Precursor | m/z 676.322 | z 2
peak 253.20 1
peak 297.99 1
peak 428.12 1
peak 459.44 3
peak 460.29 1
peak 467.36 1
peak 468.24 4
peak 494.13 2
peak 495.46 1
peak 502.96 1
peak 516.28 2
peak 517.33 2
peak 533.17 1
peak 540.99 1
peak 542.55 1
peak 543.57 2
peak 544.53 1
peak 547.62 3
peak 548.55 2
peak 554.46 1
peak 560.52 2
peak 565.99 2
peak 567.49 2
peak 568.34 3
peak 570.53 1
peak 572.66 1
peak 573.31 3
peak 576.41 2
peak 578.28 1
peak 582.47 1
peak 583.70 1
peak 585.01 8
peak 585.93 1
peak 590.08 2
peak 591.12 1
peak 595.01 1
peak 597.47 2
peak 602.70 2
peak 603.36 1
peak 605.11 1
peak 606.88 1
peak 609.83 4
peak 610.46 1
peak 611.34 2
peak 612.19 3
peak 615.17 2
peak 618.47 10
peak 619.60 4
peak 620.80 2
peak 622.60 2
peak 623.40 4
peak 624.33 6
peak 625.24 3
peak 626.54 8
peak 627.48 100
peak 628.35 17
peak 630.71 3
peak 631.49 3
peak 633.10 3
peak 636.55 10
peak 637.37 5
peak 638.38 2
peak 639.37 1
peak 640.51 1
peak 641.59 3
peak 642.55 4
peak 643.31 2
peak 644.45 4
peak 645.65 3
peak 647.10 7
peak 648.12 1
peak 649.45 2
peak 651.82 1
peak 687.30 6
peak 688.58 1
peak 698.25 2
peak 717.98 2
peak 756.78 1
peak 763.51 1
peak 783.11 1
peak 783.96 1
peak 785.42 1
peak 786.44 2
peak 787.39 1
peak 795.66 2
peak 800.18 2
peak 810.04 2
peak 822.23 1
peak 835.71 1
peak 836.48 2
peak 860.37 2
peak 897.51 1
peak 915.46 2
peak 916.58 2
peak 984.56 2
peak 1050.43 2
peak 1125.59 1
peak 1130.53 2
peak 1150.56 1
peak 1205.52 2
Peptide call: LRS[Phospho]EVGGGGPSAGK (99%)
Chemical formula: C52H91N18O22P; Calculated mass: 1350.6293 Da; Intensity explained: 41%; Organism: Arabidopsis thaliana
Matched peaks: 627.48 [parent-H3PO4(2+)] | 624.33 [b6-H3PO4] | 687.30 [y9] | 468.24 [b4-H3PO4] | 612.19 [y8-H2O] | 573.31 [y7] | 625.24 [b6-H3PO4+i] | 459.44 [y5] | 836.48 [b8] | 567.49 [b5-H3PO4] | 786.44 [y10] | 915.46 [y11] | 916.58 [y11+i] | 787.39 [y10+i]

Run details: The sample was obtained from Arabidopsis thaliana. The study estimates how many phosphopeptides tandem mass spectrometry can identify. Phosphopeptides isolated from Arabidopsis cell extracts were dephosphorylated and rephosphorylated in vitro by one of three purified kinases (CK2, MAPK6, SnRK2.6) with 16O4- or 18O4-ATP. Labelled pairs were compared with MS/MS identifications. Phosphopeptides enriched from whole plant cell extracts, dephosphorylated, in vitro kinase reaction with 16O4-/18O4-ATP, mixed, phosphopeptide re-enrichment, LC-MS/MS on LTQ Orbitrap Velos. Experimental condition: material: whole cell extract phosphopeptides; treatment: in vitro kinase reaction with SnRK2.6; extract: phosphopeptide enrichment; atp label: 16O4-ATP and 18O4-ATP reactions mixed. Enzyme used for proteolysis: trypsin. The instrument in this experiment was LTQ Orbitrap Velos. MS2 resolution: low (0.5 m/z tolerance).